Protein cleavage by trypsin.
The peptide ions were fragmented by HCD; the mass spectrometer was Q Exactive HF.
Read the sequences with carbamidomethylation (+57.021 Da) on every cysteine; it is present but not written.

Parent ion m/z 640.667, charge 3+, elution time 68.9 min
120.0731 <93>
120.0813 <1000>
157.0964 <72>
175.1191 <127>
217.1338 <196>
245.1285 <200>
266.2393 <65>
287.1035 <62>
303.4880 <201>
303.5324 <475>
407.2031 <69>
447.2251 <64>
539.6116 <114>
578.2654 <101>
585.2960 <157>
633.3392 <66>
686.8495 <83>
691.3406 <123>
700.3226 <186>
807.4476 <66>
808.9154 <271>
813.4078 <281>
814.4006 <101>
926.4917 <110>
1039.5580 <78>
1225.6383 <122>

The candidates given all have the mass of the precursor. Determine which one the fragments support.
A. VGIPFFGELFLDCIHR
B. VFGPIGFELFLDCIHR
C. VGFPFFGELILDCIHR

C = VGFPFFGELILDCIHR. Matching b and y ions: 6 for A, 6 for B and 11 for C.

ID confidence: 99%
Fragment annotation:
imm(F): 120.08
b2: 157.10
y1: 175.12
int. FP-CO: 217.13
int. FP: 245.13
y6++: 407.20
int. FGEL: 447.23
y13+++: 539.61
int. PFFGE: 578.27
y4: 585.30
y11++: 686.85
int. PFFGEL: 691.34
y5: 700.32
y13++: 808.92
y6: 813.41
y7: 926.49
y8: 1039.56
y10: 1225.64